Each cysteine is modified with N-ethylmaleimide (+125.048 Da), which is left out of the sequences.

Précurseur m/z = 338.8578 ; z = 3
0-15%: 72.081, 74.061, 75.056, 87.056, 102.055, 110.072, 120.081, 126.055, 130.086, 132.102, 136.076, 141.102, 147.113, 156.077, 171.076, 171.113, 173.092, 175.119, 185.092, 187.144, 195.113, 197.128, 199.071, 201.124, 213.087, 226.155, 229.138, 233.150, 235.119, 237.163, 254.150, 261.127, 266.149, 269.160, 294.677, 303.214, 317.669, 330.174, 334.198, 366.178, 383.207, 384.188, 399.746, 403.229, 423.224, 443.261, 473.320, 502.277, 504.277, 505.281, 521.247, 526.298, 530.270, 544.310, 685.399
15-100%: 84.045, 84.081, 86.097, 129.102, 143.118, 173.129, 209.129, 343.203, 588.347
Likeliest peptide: ESLPDGIKR (0.99)
Chemical formula: C43H75N13O15
Monoisotopic mass: 1013.5506 Da
Mass error: +1.0 ppm
Cleavages seen: 7 of 8
Taxon: Caenorhabditis elegans
Residues whose order the peaks leave open: G6-I7
Fragment assignments: {"175.119": "y1", "303.214": "y2", "473.320": "y4", "237.163": "y4²⁺", "588.347": "y5", "294.677": "y5²⁺", "685.399": "y6", "343.203": "y6²⁺", "229.138": "y6³⁺", "399.746": "y7²⁺", "443.261": "y8²⁺", "334.198": "y6-H2O²⁺", "199.071": "b2-H2O", "102.055": "a1", "143.118": "internal GI-CO", "171.113": "internal GI", "173.129": "internal SL-CO", "185.092": "internal PD-CO", "201.124": "internal SL", "213.087": "internal PD", "84.045": "imm E-H2O", "84.081": "imm K-NH3", "86.097": "imm L/I"}

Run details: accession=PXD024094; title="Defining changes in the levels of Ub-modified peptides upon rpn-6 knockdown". Sample: Caenorhabditis elegans. Sample conditions: material: whole worms; genotype: wild type; time: day 5 of adulthood; extract: diGly (K-ε-GG) peptide enrichment; treatment: vector RNAi (control). Protease for the digest: trypsin. The instrument was Q Exactive HF, and the fragmentation method was HCD.